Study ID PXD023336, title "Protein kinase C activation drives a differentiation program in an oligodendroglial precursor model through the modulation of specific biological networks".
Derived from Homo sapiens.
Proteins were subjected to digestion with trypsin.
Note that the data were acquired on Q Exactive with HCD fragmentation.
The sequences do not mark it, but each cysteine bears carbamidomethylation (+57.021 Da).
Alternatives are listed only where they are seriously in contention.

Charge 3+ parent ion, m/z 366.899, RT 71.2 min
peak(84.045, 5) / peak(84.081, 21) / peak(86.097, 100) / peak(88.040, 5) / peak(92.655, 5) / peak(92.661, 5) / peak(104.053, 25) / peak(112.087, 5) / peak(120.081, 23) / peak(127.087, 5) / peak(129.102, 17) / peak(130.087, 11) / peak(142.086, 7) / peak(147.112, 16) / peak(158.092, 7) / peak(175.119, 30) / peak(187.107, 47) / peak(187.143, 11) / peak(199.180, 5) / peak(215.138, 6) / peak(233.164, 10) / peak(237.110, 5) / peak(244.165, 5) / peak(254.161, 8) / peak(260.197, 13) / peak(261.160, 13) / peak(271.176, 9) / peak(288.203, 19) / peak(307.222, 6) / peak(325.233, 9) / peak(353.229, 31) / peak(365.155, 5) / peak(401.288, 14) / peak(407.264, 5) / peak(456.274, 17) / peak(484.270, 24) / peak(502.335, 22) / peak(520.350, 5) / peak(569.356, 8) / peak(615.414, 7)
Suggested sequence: RPVMLTLLR (confidence 0.99)
PTMs: none; Share of listed intensity explained: 58%; Cleavages seen: 7 of 8; Protein match: E3 ubiquitin-protein ligase HUWE1 (HUWE1, Q7Z6Z7); Protein positions: 1676-1684; Order not fixed by the main ion series: R1-P2
Peak labels: 175.119 y_1 +R, 288.203 y_2 +L, 401.288 y_3 +L, 502.335 y_4 +T, 615.414 y_5 +L, 254.161 b_2 +RP, 353.229 b_3 +V, 484.270 b_4 +M, 158.092 y_1-NH3, 271.176 y_2-NH3, 325.233 a_3, 456.274 a_4, 187.143 internal-LT-CO, 215.138 internal-LT, 86.097 imm(L/I), 104.053 imm(M), 112.087 imm(R-NH3)